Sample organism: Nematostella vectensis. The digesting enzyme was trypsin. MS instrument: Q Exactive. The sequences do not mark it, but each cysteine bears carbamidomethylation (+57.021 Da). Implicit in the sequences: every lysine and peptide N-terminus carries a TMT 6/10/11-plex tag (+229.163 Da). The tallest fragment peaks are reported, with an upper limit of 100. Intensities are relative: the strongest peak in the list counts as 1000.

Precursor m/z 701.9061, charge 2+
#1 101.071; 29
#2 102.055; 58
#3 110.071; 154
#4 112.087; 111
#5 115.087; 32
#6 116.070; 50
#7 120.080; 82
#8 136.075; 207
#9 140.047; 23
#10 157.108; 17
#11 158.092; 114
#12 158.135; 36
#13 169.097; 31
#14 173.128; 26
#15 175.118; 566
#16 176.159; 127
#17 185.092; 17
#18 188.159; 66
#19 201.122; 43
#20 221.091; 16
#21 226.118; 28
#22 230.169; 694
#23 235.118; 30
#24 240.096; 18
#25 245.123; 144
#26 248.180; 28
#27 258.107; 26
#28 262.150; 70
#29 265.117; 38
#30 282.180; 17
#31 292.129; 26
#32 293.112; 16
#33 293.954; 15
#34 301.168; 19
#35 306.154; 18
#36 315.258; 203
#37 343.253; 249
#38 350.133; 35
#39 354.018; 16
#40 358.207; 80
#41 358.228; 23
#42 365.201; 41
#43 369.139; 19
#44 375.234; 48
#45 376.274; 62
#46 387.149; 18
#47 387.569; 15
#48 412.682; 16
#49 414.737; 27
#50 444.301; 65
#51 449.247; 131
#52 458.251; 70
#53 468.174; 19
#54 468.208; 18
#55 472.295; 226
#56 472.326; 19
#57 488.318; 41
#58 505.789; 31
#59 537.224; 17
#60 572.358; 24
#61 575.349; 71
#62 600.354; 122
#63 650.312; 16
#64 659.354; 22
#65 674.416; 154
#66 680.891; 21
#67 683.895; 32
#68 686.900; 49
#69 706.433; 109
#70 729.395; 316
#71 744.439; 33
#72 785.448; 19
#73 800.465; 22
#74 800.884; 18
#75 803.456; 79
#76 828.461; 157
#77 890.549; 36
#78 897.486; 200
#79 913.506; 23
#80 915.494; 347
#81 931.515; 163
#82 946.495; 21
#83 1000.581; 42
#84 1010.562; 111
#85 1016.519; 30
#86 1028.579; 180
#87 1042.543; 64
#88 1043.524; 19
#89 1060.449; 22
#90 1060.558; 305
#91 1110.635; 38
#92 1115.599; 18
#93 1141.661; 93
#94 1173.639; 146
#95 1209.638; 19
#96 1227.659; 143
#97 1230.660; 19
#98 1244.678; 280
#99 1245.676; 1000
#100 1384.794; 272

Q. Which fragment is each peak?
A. 175.118 y1 | 262.150 y2 | 375.234 y3 | 488.318 y4 | 575.349 y5 | 674.416 y6 | 803.456 y7 | 931.515 y8 | 1060.558 y9 | 343.253 b1 | 472.295 b2 | 600.354 b3 | 729.395 b4 | 828.461 b5 | 915.494 b6 | 1028.579 b7 | 1141.661 b8 | 157.108 y1-H2O | 158.092 y1-NH3 | 245.123 y2-NH3 | 358.207 y3-NH3 | 785.448 y7-H2O | 913.506 y8-H2O | 1042.543 y9-H2O | 1043.524 y9-NH3 | 897.486 b6-H2O | 1010.562 b7-H2O | 315.258 a1 | 444.301 a2 | 572.358 a3 | 800.465 a5 | 1000.581 a7 | 173.128 internal SL-CO | 201.122 internal SL | 240.096 internal EQ-H2O | 258.107 internal EQ | 369.139 internal EQE-H2O | 387.149 internal EQE | 101.071 Imm-Q | 102.055 Imm-E | 112.087 Imm-R-NH3 | 230.169 tag ion

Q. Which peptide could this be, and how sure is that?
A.
- LEQEVSLLSR | almost certain, 99%

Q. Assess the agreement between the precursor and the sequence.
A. -3.8 ppm, based on a calculated m/z of 701.9088.

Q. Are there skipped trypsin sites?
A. It has none.

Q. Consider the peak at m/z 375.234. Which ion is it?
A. m/z 375.234 is labelled y3, which refers to the last 3 residues (LSR), charge 1+.